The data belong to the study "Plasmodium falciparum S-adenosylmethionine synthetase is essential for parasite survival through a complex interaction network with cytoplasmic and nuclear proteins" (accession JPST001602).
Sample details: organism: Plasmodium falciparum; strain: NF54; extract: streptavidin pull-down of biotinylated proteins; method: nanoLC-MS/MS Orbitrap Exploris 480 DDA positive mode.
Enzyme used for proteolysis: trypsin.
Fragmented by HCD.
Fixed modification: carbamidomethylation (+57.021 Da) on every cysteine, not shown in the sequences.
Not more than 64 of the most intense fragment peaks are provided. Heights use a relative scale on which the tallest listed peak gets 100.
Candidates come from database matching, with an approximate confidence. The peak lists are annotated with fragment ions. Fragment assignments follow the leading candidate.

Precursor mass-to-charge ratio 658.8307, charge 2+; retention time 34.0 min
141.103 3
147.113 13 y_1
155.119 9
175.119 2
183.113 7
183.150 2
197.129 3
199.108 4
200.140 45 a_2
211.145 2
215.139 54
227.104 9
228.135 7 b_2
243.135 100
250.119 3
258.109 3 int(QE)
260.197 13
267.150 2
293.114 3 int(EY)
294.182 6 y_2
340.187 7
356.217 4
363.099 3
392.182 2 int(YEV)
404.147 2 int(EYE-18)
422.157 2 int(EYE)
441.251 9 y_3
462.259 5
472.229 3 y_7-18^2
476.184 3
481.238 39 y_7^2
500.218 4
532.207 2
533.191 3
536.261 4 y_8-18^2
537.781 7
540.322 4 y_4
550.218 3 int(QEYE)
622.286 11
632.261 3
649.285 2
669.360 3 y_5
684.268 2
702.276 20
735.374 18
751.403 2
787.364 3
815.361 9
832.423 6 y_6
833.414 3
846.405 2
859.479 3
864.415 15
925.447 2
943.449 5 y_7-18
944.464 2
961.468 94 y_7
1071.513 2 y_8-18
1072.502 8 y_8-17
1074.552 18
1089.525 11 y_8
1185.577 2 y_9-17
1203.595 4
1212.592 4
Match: NIQEYEVFFK
Probability: 99%
Modified residues: none
Molecular formula: C63H89N13O18
Error: +1.5 ppm
Bond coverage: 8 of 9
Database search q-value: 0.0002
Measured neutral mass: 1315.647 Da
Apparently also in the isolation window: LELPELCSDLK (2+, m/z 658.84): 243.135: b_2, 260.197: y_2, 356.217: b_3, 462.259: y_4, 622.286: y_5, 735.374: y_6, 864.415: y_7, 1074.552: y_9, 1203.595: y_10